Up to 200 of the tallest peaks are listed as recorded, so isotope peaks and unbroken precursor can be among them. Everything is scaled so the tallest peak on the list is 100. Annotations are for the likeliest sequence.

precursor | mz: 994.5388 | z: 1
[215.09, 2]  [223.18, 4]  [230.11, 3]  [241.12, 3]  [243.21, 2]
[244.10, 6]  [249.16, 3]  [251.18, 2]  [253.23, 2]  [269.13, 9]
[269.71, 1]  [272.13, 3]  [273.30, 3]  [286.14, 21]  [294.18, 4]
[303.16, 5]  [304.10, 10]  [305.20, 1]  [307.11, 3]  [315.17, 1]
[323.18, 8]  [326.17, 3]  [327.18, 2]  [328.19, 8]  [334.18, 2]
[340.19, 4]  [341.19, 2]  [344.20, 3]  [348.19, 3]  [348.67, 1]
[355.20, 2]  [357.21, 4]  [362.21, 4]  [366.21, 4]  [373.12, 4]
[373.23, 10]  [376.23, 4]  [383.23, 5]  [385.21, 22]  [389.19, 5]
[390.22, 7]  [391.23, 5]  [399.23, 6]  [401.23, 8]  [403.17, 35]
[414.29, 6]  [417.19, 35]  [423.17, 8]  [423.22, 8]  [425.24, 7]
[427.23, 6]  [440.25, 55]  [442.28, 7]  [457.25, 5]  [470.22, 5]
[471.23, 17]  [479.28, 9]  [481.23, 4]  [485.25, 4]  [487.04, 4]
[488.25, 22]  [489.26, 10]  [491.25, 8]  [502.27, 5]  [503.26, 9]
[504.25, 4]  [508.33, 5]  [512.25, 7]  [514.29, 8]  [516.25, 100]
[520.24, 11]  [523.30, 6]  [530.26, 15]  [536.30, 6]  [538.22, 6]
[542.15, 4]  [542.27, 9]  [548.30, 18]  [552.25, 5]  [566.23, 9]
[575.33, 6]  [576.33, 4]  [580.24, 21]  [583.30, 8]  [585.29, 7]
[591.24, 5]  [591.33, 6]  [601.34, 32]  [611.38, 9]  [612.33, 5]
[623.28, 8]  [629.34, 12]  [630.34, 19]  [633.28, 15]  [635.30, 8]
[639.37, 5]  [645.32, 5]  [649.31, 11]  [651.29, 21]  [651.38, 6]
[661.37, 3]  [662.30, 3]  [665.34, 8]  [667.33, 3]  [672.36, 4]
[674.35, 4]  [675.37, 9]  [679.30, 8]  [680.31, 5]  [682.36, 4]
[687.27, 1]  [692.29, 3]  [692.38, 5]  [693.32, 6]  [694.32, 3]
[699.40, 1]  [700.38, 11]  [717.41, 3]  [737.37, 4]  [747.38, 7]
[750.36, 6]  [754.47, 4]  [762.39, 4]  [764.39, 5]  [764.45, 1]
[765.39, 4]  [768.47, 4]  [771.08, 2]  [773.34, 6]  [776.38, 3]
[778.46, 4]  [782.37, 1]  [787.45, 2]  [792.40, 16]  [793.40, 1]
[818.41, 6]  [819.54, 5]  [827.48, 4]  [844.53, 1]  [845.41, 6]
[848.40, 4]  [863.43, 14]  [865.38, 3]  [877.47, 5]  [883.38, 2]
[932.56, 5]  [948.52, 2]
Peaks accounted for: 366.21 y3 +YAI; 479.28 y4 +I; 667.33 y6 +GM; 782.37 y7 +D; 328.19 b3 +VLD; 385.21 b4 +G; 516.25 b5 +M; 629.34 b6 +I; 792.40 b7 +Y; 863.43 b8 +A; 348.19 y3-H2O; 764.39 y7-H2O; 877.47 y8-H2O; 845.41 b8-H2O; 357.21 a4; 488.25 a5; 601.34 a6; 489.26 a5 iso1; 765.39 y7-H2O iso1; 793.40 b7 iso1
Best candidate: VLDGMIYAI
Confidence: confident, 99%
Other contenders: none in contention
Mods: none | Elemental formula: C46H75N9O13S | Calculated mass: 993.5205 Da | Matched intensity: 25% | Backbone bonds with an ion: 7 of 8 | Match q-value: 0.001 | From protein: Kelch-like protein 28 (KLHL28, Q9NXS3) | Protein positions: 430-438 | Precursor neutral mass: 993.532 Da | Residues whose order the peaks leave open: V1-L2

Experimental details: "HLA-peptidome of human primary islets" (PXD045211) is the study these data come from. Organism(s): Homo sapiens. Sample conditions: material: pancreatic islets; clinical group: non-diabetic donor; treatment: none (untreated); extract: HLA class I-bound peptides (W6/32 immunoprecipitation). No protease was used to prepare these peptides. Mass spectrometer: timsTOF SCP.